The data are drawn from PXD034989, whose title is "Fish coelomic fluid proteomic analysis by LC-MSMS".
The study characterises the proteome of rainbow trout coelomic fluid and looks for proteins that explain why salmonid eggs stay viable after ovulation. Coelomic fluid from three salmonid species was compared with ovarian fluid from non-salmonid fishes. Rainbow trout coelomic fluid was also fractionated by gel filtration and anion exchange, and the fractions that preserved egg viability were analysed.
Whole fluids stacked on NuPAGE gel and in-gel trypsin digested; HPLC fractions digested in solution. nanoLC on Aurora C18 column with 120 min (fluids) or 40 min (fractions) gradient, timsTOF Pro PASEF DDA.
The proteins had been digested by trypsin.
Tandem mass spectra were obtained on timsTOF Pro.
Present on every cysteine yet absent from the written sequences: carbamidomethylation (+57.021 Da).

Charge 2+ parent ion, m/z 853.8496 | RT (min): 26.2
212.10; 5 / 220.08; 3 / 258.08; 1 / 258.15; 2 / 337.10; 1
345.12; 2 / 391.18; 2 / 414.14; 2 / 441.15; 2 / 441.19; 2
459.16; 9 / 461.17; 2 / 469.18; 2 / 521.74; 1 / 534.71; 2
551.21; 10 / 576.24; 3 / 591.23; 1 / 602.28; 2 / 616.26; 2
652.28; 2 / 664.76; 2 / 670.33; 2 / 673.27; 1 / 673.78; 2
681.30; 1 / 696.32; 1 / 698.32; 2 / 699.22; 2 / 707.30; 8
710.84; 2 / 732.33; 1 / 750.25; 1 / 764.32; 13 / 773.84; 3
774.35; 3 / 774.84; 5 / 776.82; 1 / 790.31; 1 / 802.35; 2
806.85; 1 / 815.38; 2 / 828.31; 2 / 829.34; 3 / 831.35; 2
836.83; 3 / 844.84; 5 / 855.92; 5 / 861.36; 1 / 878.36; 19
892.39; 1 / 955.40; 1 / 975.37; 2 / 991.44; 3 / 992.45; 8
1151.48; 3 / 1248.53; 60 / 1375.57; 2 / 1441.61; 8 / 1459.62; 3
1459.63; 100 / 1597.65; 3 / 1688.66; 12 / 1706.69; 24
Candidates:
- CSPNPCLNGGVCDEK: 99%
Mods: only the fixed ones | Chemical formula: C66H107N21O26S3 | Theoretical neutral mass: 1705.6858 Da | Mass error: -0.7 ppm | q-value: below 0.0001 | Neutral mass: 1705.685 Da
Peak labels:
212.10; 5 <unknown> / 220.08; 3 <a2+> / 258.08; 1 <unknown> / 258.15; 2 <y2-H2O+> / 337.10; 1 <unknown>
345.12; 2 <b3+> / 391.18; 2 <y3+> / 414.14; 2 <unknown> / 441.15; 2 <b4-H2O+> / 441.19; 2 <unknown>
459.16; 9 <b4+> / 461.17; 2 <unknown> / 469.18; 2 <int(PNPC)> / 521.74; 1 <unknown> / 534.71; 2 <unknown>
551.21; 10 <y4+> / 576.24; 3 <y10++> / 591.23; 1 <unknown> / 602.28; 2 <unknown> / 616.26; 2 <y11-NH3++>
652.28; 2 <unknown> / 664.76; 2 <unknown> / 670.33; 2 <unknown> / 673.27; 1 <y12-NH3++> / 673.78; 2 <unknown>
681.30; 1 <unknown> / 696.32; 1 <unknown> / 698.32; 2 <unknown> / 699.22; 2 <b6-NH3+> / 707.30; 8 <y6+>
710.84; 2 <unknown> / 732.33; 1 <unknown> / 750.25; 1 <unknown> / 764.32; 13 <y7+> / 773.84; 3 <y14++>
774.35; 3 <unknown> / 774.84; 5 <unknown> / 776.82; 1 <unknown> / 790.31; 1 <unknown> / 802.35; 2 <unknown>
806.85; 1 <unknown> / 815.38; 2 <unknown> / 828.31; 2 <unknown> / 829.34; 3 <b7+> / 831.35; 2 <unknown>
836.83; 3 <unknown> / 844.84; 5 <p-H2O++> / 855.92; 5 <unknown> / 861.36; 1 <unknown> / 878.36; 19 <y8+>
892.39; 1 <unknown> / 955.40; 1 <unknown> / 975.37; 2 <unknown> / 991.44; 3 <y9+> / 992.45; 8 <unknown>
1151.48; 3 <y10+> / 1248.53; 60 <y11+> / 1375.57; 2 <unknown> / 1441.61; 8 <y13-H2O+> / 1459.62; 3 <unknown>
1459.63; 100 <y13+> / 1597.65; 3 <unknown> / 1688.66; 12 <unknown> / 1706.69; 24 <p+>